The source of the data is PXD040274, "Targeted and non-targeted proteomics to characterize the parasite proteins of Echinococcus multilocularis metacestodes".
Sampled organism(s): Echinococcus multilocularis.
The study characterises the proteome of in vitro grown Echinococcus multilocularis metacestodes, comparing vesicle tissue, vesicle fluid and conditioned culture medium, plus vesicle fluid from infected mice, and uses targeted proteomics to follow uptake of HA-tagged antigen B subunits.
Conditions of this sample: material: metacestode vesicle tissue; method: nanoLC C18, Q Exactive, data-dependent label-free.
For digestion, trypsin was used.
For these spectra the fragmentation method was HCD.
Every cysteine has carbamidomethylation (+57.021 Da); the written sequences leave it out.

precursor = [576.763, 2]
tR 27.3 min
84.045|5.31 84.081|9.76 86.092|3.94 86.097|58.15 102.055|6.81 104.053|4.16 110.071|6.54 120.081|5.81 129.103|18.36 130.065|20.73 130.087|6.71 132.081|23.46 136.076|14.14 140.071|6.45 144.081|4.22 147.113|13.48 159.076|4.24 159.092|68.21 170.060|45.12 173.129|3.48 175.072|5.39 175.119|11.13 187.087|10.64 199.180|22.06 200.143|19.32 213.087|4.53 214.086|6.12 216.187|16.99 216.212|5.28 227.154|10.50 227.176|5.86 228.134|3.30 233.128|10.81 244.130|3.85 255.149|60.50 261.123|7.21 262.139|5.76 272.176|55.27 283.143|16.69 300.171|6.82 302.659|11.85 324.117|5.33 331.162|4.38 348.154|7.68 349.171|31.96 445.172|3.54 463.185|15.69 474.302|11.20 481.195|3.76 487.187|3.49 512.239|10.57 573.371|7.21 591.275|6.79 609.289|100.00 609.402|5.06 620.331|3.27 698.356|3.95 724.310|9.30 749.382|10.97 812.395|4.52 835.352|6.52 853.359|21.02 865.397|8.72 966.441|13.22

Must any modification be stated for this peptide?
None.

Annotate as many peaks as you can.
147.113: y1
262.139: y2
349.171: y3
512.239: y4
609.289: y5
724.310: y6
853.359: y7
966.441: y8
300.171: b2
129.103: y1-H2O
130.087: y1-NH3
244.130: y2-H2O
331.162: y3-H2O
591.275: y5-H2O
835.352: y7-H2O
272.176: a2
213.087: internal DP
233.128: internal PY-CO
261.123: internal PY
348.154: internal PYS
463.185: internal DPYS
84.045: imm(E-H2O)
84.081: imm(K-NH3)
86.097: imm(L/I)
102.055: imm(E)
136.076: imm(Y)
159.092: imm(W)

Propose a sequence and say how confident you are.
WLEDPYSDK
Posterior probability: 99%